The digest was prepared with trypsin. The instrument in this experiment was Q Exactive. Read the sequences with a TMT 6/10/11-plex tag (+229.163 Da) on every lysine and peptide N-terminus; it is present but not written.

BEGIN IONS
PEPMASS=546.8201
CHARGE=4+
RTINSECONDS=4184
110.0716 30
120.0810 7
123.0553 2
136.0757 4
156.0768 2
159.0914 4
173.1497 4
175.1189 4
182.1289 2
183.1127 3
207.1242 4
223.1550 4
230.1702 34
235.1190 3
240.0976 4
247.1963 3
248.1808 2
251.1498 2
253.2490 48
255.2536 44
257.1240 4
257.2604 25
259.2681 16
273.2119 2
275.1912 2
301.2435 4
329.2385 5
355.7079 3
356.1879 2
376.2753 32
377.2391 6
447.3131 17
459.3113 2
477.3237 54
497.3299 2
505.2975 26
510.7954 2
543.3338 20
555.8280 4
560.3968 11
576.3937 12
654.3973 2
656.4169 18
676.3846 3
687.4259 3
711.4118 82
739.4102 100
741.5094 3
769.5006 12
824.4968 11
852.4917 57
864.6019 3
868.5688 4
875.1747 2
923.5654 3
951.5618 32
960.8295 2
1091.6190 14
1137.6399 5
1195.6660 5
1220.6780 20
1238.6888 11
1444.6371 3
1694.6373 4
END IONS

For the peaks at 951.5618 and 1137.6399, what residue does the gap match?
It works out to 186.0781, which fits tryptophan (W) (residue mass 186.0793).

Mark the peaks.
376.2753 y1 +K, 477.3237 y2 +T, 576.3937 y3 +V, 377.2391 b1 +F, 505.2975 b2 +Q, 739.4102 b4 +PH, 852.4917 b5 +L, 951.5618 b6 +V, 1137.6399 b7 +W, 1238.6888 b8 +T, 676.3846 b9++ +L, 459.3113 y2-H2O, 687.4259 y4-NH3, 1220.6780 b8-H2O, 711.4118 a4, 824.4968 a5, 923.5654 a6, 207.1242 int PH-CO, 223.1550 int HL-CO, 235.1190 int PH, 251.1498 int HL, 110.0716 imm H, 120.0810 imm F, 159.0914 imm W, 230.1702 tag ion

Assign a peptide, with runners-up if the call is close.
FQPHLVWTLEQVTK
Assignment confidence: 99%

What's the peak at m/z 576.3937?
That peak, m/z 576.3937, is y3: the last 3 residues (VTK), charge 1+.